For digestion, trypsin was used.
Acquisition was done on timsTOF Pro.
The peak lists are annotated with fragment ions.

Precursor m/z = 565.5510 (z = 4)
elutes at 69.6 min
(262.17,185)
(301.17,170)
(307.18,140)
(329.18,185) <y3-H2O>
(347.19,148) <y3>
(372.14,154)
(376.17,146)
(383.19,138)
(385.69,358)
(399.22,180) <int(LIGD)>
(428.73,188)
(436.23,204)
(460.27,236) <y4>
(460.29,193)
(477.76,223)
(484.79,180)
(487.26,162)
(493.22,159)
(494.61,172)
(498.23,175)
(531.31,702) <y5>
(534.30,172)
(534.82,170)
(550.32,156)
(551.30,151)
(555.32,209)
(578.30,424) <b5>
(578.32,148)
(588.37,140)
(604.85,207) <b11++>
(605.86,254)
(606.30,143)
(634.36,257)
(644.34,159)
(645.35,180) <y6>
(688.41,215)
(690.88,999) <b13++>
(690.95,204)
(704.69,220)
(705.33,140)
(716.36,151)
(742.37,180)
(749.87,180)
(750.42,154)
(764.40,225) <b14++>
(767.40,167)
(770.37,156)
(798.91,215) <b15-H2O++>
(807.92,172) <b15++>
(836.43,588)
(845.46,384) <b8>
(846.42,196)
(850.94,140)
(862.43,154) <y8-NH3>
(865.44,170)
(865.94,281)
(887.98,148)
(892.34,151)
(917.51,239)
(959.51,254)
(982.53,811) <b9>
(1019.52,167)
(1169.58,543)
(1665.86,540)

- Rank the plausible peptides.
  LVNNHPGLHLIGDFSNAIEAK
Conf.: almost certain

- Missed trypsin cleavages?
  No.